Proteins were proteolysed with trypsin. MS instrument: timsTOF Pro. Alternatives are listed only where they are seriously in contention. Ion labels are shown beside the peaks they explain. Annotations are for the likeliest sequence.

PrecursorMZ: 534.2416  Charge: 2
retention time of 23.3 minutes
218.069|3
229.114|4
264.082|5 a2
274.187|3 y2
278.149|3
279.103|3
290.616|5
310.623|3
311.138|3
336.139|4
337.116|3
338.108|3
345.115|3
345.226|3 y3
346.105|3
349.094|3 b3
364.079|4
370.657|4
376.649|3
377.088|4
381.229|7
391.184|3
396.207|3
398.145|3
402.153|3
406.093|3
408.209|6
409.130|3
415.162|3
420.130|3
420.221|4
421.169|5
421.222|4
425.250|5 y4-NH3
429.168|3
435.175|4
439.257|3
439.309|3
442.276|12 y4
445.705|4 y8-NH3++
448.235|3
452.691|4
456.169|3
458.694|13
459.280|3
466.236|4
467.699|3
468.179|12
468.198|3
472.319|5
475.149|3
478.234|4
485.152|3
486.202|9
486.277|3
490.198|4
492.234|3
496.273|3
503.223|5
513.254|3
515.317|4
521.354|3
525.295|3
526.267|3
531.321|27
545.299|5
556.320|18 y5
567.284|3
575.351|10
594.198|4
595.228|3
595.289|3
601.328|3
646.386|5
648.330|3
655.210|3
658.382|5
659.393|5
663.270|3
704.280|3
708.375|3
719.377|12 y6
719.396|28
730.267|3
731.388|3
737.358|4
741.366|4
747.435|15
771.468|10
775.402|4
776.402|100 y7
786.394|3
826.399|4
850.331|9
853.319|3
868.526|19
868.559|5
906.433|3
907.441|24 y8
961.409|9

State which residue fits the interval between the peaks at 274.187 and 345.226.
Taking the difference yields 71.039, in agreement with alanine (A), residue mass 71.037.

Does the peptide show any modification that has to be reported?
Yes, it carries carbamidomethylation on C1.

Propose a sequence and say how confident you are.
C[+57.0215]MGYNPAVR
Match confidence: 99%

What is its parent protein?
trypsin (A0A8C1P7K3, Cyprinus carpio), residues 470 to 478; the same sequence is also encoded elsewhere (other genes: 1).

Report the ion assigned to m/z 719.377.
m/z 719.377 is due to y6, that is, the last 6 residues (YNPAVR), charge 1+.